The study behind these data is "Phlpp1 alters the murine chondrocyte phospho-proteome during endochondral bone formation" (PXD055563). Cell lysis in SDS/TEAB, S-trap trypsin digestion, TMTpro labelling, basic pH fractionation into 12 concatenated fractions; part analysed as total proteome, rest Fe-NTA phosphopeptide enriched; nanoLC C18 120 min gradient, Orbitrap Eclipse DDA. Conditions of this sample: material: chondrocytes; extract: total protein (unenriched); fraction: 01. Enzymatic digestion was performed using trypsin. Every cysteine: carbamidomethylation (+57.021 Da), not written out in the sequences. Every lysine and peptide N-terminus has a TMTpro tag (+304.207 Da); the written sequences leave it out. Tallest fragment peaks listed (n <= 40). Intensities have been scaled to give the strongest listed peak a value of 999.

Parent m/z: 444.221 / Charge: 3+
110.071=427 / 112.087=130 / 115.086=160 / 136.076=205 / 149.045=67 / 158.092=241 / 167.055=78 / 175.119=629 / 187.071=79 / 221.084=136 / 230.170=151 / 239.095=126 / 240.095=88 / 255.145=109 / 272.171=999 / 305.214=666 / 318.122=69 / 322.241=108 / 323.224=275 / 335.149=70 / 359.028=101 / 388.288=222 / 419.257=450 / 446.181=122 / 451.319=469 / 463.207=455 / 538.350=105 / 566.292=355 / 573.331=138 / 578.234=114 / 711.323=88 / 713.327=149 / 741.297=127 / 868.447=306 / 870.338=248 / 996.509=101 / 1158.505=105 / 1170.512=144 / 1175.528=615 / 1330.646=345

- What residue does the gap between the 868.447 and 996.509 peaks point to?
  Measured gap 128.062 versus residue mass 128.059: a match to glutamine (Q).

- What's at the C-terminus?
  Arginine [R].

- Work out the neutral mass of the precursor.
  A neutral mass of 1329.641 Da follows from (m/z − 1.00728) × 3.

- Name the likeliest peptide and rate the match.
    REYDQCR, 99%

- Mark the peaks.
  112.09 → imm R-NH3
136.08 → imm Y
158.09 → y1-NH3
175.12 → y1
305.21 → cleaved tag
318.12 → y2-NH3
335.15 → y2
446.18 → y3-NH3
463.21 → y3
573.33 → b2-NH3
578.23 → y4
741.30 → y5
868.45 → b4
870.34 → y6
996.51 → b5
1330.65 → precursor